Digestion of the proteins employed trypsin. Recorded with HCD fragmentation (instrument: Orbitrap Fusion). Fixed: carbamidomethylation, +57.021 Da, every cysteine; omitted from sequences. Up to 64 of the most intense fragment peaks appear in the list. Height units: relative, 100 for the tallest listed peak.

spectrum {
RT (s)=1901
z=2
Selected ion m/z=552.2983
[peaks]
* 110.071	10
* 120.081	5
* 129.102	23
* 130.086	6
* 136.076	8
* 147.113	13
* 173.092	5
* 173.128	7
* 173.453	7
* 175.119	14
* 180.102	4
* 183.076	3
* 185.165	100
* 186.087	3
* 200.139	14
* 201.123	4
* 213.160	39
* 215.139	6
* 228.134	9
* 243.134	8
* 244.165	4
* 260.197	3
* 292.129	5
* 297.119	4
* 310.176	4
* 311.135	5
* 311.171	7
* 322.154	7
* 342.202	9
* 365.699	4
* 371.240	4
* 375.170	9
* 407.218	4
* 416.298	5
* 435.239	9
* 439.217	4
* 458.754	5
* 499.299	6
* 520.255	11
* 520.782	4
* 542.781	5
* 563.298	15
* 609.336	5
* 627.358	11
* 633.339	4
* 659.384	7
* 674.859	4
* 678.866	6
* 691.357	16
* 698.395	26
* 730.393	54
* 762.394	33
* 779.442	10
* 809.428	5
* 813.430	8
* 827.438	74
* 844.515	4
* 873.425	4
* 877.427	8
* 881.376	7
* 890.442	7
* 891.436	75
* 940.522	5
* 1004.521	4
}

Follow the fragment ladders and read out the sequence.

Precursor m/z 552.2983 at 2+ works out to 1102.582 Da neutral mass.

y-ion series, C-terminus onward, starting at 19.018 (water plus a proton):
y1 175.119: +156.101 = R
y2 322.154: +147.035 = M(+15.99)
y3 435.239: +113.085 = L/I
y4 563.298: +128.059 = Q
y5 691.357: +128.059 = Q
y6 762.394: +71.037 = A
y7 891.436: +129.042 = E
y8 1004.521: +113.085 = L/I
Step from the final y ion to the whole peptide (MH+): 99.07 = V

Beginning at a proton (1.007), read the b ions from the N-terminus:
b2 213.160: +212.153 = a gap (could be L/I + V, in either order)
b3 342.202: +129.042 = E

Matched to VIEAQQLM[Oxidation]R, 1102.580 Da calc. Telling L from I takes more than these masses.

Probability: 99%
Fragment ions: {"y1": 175.119, "a2": 185.165, "b2": 213.160, "int. IE-CO": 215.139, "int. IE": 243.134, "y2": 322.154, "b3": 342.202, "y3-CH4SO": 371.240, "y3": 435.239, "y4-CH4SO": 499.299, "y4": 563.298, "y5-CH4SO": 627.358, "y5": 691.357, "y6-CH4SO": 698.395, "y6": 762.394, "y7-CH4SO": 827.438, "y7-H2O": 873.425, "y7": 891.436, "y8-CH4SO": 940.522, "y8": 1004.521}